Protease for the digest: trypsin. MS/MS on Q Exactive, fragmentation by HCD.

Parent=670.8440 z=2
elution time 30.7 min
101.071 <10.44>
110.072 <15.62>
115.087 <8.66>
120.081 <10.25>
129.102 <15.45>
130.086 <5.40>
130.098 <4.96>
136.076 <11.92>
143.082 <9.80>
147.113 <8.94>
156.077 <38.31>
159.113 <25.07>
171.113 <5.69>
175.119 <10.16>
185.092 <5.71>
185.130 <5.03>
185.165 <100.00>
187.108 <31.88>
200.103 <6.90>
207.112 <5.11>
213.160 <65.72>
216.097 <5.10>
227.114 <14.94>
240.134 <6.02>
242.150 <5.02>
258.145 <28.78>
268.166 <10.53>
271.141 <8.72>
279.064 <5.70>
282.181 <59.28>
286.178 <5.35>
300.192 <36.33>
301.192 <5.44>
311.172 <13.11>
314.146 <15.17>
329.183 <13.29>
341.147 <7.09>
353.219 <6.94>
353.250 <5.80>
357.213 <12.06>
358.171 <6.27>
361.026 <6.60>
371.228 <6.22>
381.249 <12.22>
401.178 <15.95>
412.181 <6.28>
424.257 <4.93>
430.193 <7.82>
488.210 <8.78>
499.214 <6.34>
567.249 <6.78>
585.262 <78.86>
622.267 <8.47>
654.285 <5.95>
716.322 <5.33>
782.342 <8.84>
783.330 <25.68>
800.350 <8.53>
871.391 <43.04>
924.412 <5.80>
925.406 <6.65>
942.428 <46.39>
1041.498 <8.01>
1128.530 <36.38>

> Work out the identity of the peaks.
immonium Q 101.071 | immonium H 110.072 | internal AA-CO 115.087 | internal AA 143.082 | y1 156.077 | internal VS-CO 159.113 | internal VA 171.113 | internal SP 185.092 | a2 185.165 | internal VS 187.108 | internal AQ 200.103 | b2 213.160 | internal QS 216.097 | y2 227.114 | internal SVA-H2O 240.134 | internal VAA 242.150 | internal SVA 258.145 | internal VSV-H2O 268.166 | internal AAQ 271.141 | b3-H2O 282.181 | internal VSV 286.178 | b3 300.192 | y3 314.146 | internal SVAA 329.183 | internal VSVA 357.213 | internal AAQS 358.171 | b4-H2O 381.249 | y4 401.178 | internal PSSSA 430.193 | y5 488.210 | y6-H2O 567.249 | y6 585.262 | y7-H2O 654.285 | y8-H2O 782.342 | y8-NH3 783.330 | y8 800.350 | y9 871.391 | y10-H2O 924.412 | y10-NH3 925.406 | y10 942.428 | y11 1041.498 | y12 1128.530

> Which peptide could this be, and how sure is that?
IVSVAAQSPSSSAH
Assignment confidence: 0.99

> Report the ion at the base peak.
The peak at m/z 185.165 is a2: the first 2 residues (IV), charge 1+, minus CO.

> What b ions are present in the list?
b2 and b3.

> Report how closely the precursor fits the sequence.
Compared with the calculated m/z (670.8439), the error amounts to +0.2 ppm.